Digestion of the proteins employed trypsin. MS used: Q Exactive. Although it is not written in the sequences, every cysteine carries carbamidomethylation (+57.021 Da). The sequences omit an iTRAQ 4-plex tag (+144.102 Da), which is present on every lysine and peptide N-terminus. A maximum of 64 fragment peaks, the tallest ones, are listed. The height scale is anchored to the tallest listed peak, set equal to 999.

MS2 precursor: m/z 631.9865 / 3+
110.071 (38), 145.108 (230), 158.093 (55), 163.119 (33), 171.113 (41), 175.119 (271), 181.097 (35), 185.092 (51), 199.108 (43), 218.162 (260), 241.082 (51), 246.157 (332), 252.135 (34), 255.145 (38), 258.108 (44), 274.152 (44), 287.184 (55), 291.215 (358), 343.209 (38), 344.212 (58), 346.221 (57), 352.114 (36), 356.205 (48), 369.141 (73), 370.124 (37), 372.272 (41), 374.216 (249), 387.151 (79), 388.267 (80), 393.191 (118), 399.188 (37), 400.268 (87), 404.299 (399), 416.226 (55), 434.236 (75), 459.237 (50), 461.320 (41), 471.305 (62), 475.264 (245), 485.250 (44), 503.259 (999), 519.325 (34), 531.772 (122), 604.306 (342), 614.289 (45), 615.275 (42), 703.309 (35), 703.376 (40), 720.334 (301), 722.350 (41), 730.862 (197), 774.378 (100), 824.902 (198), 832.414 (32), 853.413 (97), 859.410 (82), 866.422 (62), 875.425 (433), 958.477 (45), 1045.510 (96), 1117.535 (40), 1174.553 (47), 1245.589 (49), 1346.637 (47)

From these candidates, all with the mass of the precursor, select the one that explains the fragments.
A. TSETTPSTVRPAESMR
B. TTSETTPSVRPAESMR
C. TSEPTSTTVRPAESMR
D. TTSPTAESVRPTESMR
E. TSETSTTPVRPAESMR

Candidate D, TTSPTAESVRPTESMR.

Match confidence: confident
Fragment annotation: 145.108 cleaved tag, 158.093 y1-NH3+, 175.119 y1+, 218.162 a1+, 246.157 b1+, 343.209 internal SVR, 393.191 y3+, 399.188 internal PTAE, 416.226 b3-H2O+, 434.236 b3+, 531.772 y9++, 703.309 y6-NH3+, 703.376 b6+, 720.334 y6+, 722.350 y13-NH3++, 730.862 y13++, 774.378 y14++, 824.902 y15++, 832.414 b7+, 859.410 y7-NH3+, 958.477 y8-NH3+, 1045.510 y9-NH3+, 1174.553 y10-NH3+, 1245.589 y11-NH3+, 1346.637 y12-NH3+